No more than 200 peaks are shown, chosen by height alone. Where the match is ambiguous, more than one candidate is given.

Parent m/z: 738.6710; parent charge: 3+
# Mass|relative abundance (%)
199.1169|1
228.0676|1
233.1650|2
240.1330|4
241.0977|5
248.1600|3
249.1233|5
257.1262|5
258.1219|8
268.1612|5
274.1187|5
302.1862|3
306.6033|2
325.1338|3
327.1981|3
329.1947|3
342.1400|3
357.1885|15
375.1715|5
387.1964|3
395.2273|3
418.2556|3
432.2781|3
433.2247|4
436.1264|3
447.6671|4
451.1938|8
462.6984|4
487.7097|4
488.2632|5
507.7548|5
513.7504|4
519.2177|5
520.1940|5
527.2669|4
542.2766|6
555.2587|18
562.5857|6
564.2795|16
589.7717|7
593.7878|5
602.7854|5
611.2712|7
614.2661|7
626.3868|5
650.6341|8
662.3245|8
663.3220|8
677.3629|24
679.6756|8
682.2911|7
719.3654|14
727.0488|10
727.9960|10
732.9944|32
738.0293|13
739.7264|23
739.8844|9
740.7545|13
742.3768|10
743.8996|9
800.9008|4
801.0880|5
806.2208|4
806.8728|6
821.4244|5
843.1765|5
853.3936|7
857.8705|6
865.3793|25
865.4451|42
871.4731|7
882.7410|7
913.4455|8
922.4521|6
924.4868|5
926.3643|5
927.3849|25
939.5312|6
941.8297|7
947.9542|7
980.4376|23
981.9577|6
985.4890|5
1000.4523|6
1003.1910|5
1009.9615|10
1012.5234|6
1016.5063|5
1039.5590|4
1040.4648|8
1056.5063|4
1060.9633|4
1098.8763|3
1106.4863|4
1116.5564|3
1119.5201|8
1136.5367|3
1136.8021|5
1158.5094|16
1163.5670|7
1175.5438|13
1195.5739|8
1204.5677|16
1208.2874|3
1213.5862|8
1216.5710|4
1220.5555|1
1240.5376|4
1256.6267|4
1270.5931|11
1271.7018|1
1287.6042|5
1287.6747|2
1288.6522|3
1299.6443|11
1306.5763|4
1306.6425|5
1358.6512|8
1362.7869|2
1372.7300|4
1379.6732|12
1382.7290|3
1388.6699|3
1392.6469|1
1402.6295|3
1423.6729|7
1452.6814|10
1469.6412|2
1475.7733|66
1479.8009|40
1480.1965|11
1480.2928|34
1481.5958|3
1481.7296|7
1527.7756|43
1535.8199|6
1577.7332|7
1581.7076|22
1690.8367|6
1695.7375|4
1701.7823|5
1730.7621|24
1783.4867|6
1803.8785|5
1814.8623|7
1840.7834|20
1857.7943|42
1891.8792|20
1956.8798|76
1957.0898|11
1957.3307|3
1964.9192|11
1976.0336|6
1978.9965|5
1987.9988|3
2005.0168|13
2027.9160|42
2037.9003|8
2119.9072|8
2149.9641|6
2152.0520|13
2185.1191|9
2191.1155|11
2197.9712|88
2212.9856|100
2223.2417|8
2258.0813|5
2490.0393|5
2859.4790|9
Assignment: WAVQM(ox)LYEHIAADDC(cam)FTK
Est. probability: 0.90
PTMs: oxidation on M5 and carbamidomethylation on C15 | Molecular formula: C99H144N24O30S2 | Calculated monoisotopic mass: 2212.9922 Da | Backbone bonds with an ion: 12 of 17 | From protein: Lanosterol synthase (Lss, Q8BLN5) | Species: Mus musculus
Assigned peaks: [(248.1600, "y(2)"), (395.2273, "y(3)"), (555.2587, "y(4)"), (927.3849, "y(8)"), (1040.4648, "y(9)"), (1306.5763, "y(11)"), (1469.6412, "y(12)"), (865.3793, "y(14)^2+"), (1857.7943, "y(15)"), (1956.8798, "y(16)"), (2027.9160, "y(17)"), (258.1219, "b(2)"), (357.1885, "b(3)"), (1287.6042, "b(10)"), (1358.6512, "b(11)"), (1840.7834, "y(15)-17"), (614.2661, "b(5)-18"), (1270.5931, "b(10)-17"), (329.1947, "a(3)"), (732.9944, "precursor-17^3+"), (375.1715, "int VQM(ox)")]

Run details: The biological source of the sample is Mus musculus. Sample conditions: treatment: proximity-dependent biotinylation of Lima1 interactors; extract: anti-biotin antibody enrichment of biotinylated peptides. The enzyme used for digestion was trypsin. Measured on timsTOF Pro. The software merged each recognised isotope cluster into one peak at charge 1.